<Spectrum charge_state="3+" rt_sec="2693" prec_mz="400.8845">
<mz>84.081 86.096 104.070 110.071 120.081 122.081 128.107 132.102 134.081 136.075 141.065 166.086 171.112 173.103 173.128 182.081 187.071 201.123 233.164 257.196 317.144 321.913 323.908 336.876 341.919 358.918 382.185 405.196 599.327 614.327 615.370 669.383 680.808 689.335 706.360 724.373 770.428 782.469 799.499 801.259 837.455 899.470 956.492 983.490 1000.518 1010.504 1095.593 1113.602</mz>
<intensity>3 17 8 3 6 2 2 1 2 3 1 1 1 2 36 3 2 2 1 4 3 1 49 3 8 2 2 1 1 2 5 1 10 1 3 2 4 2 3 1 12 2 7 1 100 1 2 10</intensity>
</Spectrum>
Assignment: SITERYRIY
How sure: firm, 99%
Mods: none
Elemental formula: C54H85N15O16
Theoretical neutral mass: 1199.6299 Da
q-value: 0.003
Precursor neutral mass: 1199.632 Da
Ions assigned:
m/z 1000.518: y7
m/z 173.128: a2
m/z 86.096: imm L/I
m/z 1113.602: y8
m/z 770.428: y5
m/z 136.075: imm Y
m/z 182.081: y1
m/z 201.123: b2
m/z 1095.593: y8-H2O
m/z 899.470: y6
m/z 614.327: y4
m/z 983.490: y7-NH3

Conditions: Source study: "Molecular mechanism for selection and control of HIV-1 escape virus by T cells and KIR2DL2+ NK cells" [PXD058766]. Species listed for the study: Homo sapiens and Human immunodeficiency virus 1. Sample conditions: strain: CD4.221-C*12:02; material: B lymphoblastoid cells; treatment: HIV-1 NL4-3 infection; genotype: virus wild type; time: 3 days post infection; extract: HLA class I peptides (W6/32 immunoprecipitation); fraction: odd fraction pool. Enzyme: none (no digestion step). Spectra were acquired on Q Exactive HF.